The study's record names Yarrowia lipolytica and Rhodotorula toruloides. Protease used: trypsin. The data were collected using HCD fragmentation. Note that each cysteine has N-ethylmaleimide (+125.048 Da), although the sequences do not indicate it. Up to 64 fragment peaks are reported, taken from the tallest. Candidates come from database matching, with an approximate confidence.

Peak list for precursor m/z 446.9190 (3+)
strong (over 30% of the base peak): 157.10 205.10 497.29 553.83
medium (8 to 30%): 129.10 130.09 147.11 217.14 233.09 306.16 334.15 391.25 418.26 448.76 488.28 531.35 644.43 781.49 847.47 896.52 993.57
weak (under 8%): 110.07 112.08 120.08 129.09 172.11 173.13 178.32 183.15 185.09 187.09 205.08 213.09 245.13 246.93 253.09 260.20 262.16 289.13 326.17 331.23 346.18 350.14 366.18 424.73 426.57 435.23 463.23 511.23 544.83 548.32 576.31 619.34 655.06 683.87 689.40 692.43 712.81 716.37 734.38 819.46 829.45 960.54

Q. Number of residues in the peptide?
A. 12 amino acid residues.

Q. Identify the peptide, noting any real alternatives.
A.
  TMLPDHILSALK (confidence 0.99)

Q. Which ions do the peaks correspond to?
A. 110.07 immonium H, 129.10 y1-H2O, 130.09 y1-NH3, 147.11 y1, 185.09 internal-PD-CO, 205.10 a2, 213.09 internal-PD, 217.14 internal-ML-CO, 233.09 b2, 245.13 internal-ML, 253.09 internal-DH, 260.20 y2, 326.17 internal-LPD, 331.23 y3, 346.18 b3, 350.14 internal-PDH, 366.18 internal-DHI, 391.25 y7 2+, 418.26 y4, 448.76 y8 2+, 463.23 internal-LPDH, 488.28 y9-H2O 2+, 497.29 y9 2+, 531.35 y5, 544.83 y10-H2O 2+, 553.83 y10 2+, 576.31 internal-PDHIL, 644.43 y6, 781.49 y7, 896.52 y8, 993.57 y9

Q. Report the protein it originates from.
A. Histone-fold-containing protein (AAT19DRAFT_14947, A0A2T0A9A7, Rhodotorula toruloides), residues 73 to 84; the same sequence is also encoded elsewhere (other genes: 2).